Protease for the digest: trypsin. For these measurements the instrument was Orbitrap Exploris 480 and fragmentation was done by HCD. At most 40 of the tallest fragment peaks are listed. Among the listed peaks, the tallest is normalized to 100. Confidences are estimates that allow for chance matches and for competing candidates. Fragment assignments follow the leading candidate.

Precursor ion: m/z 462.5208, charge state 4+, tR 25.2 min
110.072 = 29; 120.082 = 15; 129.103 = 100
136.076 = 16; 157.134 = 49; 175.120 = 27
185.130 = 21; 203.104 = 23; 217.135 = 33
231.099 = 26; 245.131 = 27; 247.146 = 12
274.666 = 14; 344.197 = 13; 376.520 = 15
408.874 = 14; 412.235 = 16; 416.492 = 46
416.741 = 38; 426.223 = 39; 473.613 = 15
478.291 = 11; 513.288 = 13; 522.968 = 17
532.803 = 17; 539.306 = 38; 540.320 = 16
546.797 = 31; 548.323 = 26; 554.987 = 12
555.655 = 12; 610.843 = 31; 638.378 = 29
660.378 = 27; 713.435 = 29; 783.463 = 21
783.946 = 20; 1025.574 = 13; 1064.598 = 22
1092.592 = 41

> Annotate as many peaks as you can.
mz,ion
175.120,y1
426.223,y3
539.306,y4
638.378,y5
1092.592,y9
546.797,y9^2
610.843,y10^2
660.378,y11^2
473.613,y12^3
554.987,y14^3
416.492,y14^4
185.130,b2
157.134,a2
344.197,internal PFV
110.072,immonium H
120.082,immonium F
416.741,y14^4 isotope

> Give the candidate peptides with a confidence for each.
LAPFVVKPEEVVINHR
Match confidence: secure, 99%